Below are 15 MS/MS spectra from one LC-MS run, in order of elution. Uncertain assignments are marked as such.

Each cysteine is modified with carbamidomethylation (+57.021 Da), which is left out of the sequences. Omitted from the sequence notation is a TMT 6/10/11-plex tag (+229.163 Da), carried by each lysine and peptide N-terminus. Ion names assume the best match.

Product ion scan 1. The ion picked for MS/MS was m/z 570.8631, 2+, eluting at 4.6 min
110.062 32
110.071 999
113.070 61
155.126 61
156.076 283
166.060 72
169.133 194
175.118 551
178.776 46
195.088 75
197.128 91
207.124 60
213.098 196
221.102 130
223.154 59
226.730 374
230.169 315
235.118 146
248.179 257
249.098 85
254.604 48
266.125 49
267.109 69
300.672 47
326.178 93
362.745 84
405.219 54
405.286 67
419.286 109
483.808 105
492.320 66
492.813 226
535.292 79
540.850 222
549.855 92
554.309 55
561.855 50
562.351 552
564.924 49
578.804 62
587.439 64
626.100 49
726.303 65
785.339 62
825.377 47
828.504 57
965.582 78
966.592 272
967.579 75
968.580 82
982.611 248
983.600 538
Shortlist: no peptide assigned

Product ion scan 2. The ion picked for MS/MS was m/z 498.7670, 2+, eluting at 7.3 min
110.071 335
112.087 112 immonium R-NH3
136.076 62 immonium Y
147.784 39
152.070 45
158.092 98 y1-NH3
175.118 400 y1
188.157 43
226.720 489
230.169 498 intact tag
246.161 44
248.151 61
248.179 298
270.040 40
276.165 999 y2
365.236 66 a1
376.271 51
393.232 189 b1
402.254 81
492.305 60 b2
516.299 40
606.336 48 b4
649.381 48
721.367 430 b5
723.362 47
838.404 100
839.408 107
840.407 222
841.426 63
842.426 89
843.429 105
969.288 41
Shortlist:
- YVGGDTR [fairly confident]
Backbone bonds with an ion: 5 of 6 | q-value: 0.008

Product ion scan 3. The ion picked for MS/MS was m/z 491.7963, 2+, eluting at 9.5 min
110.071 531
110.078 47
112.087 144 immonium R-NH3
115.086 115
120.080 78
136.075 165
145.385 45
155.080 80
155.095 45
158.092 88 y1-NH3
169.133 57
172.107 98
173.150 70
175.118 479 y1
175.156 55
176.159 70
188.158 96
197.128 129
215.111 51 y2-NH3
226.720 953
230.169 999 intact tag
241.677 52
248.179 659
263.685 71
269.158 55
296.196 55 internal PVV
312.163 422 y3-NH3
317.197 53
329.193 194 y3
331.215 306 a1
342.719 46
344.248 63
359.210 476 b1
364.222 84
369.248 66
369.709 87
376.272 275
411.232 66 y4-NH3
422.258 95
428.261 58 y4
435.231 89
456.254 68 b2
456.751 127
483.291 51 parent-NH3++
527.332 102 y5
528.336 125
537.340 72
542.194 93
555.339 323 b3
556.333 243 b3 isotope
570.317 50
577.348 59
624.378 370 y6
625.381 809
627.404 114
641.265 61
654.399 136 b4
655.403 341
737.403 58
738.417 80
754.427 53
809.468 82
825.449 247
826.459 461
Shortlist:
- EPVVPGR [fairly confident]
Backbone bonds with an ion: 5 of 6 | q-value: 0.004

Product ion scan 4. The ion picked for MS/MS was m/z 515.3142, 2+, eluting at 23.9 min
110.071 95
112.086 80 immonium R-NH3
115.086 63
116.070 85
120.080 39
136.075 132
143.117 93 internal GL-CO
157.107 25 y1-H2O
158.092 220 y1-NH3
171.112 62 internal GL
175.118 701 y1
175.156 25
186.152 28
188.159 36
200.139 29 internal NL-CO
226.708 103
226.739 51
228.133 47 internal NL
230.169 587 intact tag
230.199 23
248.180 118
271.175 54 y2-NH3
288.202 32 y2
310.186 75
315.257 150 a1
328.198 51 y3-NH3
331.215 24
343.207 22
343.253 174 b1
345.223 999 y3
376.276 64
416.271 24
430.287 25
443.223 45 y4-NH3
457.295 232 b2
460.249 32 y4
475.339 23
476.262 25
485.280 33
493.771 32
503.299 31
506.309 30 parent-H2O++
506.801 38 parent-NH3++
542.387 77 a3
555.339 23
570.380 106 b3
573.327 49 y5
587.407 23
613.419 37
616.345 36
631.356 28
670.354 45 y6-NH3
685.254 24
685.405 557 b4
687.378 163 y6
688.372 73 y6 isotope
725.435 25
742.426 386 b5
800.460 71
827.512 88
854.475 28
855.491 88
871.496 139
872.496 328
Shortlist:
- INLDGLR [tentative]
- LNLDGIR [tentative]

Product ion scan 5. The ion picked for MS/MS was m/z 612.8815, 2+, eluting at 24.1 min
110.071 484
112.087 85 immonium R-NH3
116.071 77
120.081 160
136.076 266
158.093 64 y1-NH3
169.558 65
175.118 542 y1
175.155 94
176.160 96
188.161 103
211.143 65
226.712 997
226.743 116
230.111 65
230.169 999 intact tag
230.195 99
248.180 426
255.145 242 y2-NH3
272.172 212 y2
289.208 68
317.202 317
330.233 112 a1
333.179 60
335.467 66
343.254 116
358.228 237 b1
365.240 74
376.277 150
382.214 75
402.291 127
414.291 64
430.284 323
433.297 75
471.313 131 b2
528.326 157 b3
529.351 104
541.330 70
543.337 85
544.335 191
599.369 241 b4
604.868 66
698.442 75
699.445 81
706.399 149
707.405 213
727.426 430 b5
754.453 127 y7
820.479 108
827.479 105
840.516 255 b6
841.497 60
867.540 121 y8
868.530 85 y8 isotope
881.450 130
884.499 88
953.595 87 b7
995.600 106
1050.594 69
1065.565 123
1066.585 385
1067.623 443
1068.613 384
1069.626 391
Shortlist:
- QLGAQLIPR [confident]
Backbone bonds with an ion: 8 of 8 | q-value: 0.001

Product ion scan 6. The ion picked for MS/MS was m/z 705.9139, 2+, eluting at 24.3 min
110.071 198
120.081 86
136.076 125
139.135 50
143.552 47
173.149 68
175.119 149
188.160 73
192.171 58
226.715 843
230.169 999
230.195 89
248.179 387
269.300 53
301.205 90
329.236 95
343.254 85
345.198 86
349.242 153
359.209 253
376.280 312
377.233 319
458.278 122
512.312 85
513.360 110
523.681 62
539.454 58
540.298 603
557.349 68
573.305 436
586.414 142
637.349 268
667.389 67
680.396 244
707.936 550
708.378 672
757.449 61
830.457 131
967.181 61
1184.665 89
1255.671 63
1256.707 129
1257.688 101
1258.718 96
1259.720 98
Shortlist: no confident match

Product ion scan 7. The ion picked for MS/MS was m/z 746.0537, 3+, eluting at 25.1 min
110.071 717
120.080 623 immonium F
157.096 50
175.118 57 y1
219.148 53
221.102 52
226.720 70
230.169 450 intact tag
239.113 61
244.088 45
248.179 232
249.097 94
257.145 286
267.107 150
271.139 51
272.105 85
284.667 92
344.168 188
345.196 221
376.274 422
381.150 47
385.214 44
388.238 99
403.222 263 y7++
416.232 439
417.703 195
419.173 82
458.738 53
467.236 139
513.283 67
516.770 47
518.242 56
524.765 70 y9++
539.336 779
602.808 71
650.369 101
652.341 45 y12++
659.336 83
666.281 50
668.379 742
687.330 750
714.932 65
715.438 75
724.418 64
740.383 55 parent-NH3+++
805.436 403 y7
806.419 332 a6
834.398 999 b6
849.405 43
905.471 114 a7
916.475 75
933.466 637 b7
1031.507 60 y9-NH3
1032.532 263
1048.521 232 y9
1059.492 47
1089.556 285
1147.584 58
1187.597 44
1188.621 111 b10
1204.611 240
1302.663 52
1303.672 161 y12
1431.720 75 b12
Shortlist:
- M(+15.99)ATEGVVPSAQDIAAEFVR [doubtful]

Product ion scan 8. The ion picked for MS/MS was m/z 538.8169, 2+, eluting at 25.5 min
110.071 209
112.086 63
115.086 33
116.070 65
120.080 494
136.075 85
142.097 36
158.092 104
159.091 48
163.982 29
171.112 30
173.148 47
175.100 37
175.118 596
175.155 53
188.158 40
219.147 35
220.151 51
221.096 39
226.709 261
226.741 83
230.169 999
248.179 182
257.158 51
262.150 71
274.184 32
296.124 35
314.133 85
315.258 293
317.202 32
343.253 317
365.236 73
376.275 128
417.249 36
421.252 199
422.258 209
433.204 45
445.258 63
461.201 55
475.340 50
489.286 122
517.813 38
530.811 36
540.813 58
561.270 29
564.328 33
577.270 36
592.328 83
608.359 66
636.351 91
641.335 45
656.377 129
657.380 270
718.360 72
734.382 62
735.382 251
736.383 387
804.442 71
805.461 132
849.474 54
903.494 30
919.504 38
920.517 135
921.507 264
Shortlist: none found

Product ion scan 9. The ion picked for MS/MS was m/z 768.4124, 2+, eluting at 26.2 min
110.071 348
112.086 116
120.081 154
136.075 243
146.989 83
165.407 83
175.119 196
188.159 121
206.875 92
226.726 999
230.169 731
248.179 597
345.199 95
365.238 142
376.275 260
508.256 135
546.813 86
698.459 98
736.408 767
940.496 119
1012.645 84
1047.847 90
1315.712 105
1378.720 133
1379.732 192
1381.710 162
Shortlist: no confident match

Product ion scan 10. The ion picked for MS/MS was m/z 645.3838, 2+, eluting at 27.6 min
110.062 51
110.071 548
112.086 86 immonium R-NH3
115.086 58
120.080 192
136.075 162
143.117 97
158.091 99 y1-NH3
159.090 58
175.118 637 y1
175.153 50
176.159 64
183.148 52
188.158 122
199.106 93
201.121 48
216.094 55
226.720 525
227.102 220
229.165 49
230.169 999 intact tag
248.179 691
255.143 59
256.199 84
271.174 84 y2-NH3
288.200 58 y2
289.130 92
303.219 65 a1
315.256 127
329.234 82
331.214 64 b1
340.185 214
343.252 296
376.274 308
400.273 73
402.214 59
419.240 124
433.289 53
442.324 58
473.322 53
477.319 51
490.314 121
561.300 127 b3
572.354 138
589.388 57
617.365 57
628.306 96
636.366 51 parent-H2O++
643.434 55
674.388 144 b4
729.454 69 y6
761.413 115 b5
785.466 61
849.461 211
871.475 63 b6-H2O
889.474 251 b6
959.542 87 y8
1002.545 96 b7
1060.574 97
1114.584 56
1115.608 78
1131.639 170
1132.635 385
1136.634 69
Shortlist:
- TTELSQILR [fairly confident]
Backbone bonds with an ion: 7 of 8 | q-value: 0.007

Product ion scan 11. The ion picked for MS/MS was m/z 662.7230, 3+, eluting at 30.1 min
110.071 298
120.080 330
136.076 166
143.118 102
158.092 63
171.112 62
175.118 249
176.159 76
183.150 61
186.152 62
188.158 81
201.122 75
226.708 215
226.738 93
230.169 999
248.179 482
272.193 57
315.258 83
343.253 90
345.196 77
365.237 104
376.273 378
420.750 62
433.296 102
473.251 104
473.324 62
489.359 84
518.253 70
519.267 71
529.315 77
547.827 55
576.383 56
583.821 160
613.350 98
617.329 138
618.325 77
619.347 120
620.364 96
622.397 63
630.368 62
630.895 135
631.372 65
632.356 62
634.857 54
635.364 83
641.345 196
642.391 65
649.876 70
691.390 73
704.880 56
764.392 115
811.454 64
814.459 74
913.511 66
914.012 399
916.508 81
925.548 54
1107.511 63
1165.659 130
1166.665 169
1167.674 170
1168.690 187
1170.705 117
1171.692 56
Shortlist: no reliable match

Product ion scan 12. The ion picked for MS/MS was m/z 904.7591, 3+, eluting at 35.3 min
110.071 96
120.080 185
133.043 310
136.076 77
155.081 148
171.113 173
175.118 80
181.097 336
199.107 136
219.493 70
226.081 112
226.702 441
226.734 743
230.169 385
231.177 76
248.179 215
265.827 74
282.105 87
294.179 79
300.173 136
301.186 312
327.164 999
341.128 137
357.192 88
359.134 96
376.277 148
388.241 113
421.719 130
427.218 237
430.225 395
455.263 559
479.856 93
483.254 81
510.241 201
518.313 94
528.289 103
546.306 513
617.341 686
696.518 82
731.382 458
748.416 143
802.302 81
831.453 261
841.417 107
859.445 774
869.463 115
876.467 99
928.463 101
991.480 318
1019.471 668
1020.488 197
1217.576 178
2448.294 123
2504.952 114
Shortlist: not identified

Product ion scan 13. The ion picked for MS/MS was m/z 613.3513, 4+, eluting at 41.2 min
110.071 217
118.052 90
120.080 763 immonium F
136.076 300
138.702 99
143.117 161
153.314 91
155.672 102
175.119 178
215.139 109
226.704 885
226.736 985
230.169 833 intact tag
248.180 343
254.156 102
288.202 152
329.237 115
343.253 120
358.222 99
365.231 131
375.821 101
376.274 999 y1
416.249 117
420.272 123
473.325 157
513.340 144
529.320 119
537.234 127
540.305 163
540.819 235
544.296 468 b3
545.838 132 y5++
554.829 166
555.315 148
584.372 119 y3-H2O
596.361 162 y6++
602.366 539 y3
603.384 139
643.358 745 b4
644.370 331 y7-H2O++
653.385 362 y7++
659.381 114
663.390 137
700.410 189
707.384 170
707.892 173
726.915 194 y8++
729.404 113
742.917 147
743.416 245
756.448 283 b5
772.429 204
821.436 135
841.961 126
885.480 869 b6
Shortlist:
- NAEVLELFNTMKPEK [confident]
Backbone bonds with an ion: 10 of 14 | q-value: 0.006

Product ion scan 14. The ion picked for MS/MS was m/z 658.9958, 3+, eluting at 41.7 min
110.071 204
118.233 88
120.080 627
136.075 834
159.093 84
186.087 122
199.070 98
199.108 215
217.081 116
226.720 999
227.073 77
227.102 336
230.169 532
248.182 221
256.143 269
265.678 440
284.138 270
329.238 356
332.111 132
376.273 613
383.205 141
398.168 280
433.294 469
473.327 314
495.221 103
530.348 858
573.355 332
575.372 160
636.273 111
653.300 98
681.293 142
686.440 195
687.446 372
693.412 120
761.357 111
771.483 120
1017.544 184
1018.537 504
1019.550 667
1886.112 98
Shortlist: unidentified

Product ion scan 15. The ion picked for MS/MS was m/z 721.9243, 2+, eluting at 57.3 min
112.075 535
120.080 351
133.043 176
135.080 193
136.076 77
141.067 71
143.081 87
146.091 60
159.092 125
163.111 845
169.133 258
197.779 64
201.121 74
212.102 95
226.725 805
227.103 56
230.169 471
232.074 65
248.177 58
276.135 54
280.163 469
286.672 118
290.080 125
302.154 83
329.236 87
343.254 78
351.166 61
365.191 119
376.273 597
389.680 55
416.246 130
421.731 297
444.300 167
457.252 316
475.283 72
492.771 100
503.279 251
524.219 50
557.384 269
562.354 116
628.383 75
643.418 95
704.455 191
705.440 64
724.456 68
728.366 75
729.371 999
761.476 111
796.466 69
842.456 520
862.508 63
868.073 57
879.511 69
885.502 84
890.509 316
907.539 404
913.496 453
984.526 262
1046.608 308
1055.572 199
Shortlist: unknown

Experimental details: Derived from Arabidopsis thaliana. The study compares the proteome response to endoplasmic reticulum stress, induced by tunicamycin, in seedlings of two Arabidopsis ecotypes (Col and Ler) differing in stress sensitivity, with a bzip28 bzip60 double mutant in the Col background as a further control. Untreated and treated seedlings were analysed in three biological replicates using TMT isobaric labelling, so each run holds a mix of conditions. The sample: material: whole seedlings. Proteins were digested with trypsin. Recorded with HCD fragmentation (instrument: Q Exactive).